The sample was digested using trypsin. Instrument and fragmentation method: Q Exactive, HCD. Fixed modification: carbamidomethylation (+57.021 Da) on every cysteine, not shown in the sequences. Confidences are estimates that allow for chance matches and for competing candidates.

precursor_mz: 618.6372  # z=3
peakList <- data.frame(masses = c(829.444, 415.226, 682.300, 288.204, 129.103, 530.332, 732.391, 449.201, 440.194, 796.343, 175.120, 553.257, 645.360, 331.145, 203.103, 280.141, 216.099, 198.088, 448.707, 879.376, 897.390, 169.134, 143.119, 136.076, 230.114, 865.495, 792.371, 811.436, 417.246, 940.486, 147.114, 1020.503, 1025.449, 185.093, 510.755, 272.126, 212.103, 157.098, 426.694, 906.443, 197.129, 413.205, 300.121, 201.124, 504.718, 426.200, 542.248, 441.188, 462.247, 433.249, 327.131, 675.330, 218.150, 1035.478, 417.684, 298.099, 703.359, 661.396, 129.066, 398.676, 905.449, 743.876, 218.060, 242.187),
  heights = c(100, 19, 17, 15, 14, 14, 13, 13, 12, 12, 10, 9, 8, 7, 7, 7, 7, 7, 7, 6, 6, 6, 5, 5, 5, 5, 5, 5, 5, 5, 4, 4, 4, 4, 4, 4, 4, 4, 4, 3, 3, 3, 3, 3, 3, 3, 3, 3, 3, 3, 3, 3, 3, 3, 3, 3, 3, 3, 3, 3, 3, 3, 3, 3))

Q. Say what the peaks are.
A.
mz,ion
175.12,y1
288.20,y2
417.25,y3
530.33,y4
645.36,y5
732.39,y6
829.44,y7
415.23,y7^2
280.14,b3
553.26,b5
682.30,b6
796.34,b7
398.68,b7^2
897.39,b8
449.20,b8^2
1025.45,b9
811.44,y7-H2O
940.49,y8-NH3
879.38,b8-H2O
440.19,b8-H2O^2
504.72,b9-NH3^2
157.10,PS-CO internal
185.09,PS internal
198.09,NT-H2O internal
212.10,TQ-H2O internal
216.10,NT internal
230.11,TQ internal
298.10,HC internal
300.12,PSD internal
413.21,PSDI internal
542.25,PSDIE internal

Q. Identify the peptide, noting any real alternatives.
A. AAHCLENTQPSDIEIR
Probability: 99%
Competing matches: none in contention

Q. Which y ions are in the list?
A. y1, y2, y3, y4, y5, y6 and y7.

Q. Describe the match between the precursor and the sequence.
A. The mass error is +8.6 ppm, as the calculated m/z is 618.6319.

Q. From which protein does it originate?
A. Peptidase S1 domain-containing protein (NEMVEDRAFT_v1g227960, A7RGS8), residues 71 to 86.

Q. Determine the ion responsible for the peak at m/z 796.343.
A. Assignment for m/z 796.343: b7, i.e. the first 7 residues (AAHCLEN), charge 1+.